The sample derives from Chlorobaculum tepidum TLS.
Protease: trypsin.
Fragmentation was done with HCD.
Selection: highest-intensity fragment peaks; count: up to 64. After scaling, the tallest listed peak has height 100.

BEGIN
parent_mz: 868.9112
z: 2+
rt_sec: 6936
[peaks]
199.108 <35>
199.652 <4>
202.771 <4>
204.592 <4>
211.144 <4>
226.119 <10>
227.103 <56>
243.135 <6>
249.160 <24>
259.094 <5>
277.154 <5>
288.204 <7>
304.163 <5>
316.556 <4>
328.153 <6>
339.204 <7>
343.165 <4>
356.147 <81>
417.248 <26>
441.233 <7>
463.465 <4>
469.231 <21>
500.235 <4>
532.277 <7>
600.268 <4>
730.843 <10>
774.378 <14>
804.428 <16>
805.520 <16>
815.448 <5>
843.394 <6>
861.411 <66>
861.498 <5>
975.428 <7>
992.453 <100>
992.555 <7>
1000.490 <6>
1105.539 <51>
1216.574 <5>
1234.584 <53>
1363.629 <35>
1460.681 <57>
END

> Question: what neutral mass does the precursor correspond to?
1735.808 Da, obtained as 2 × (m/z − 1.00728).

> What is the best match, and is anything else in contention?
YLPEEIMSNQDLER (0.99)

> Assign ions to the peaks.
internal PE-28 = 199.108, internal LP = 211.144, internal PE = 227.103, internal EI = 243.135, a2 = 249.160, internal EE = 259.094, b2 = 277.154, y2 = 304.163, internal PEE = 356.147, y3 = 417.248, internal LPEE = 469.231, y4 = 532.277, y12(2+) = 730.843, y6 = 774.378, y7-18 = 843.394, y7 = 861.411, y8-17 = 975.428, y8 = 992.453, y9 = 1105.539, y10-18 = 1216.574, y10 = 1234.584, y11 = 1363.629, y12 = 1460.681

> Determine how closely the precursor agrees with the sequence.
Error -0.5 ppm vs. calculated m/z 868.9116.

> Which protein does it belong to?
Beta-ketoacyl-[acyl-carrier-protein] synthase III (fabH, Q8KAP2), residues 11 to 24.

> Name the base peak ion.
The ion y8 gives the peak at m/z 992.453; it corresponds to the last 8 residues (MSNQDLER), charge 1+.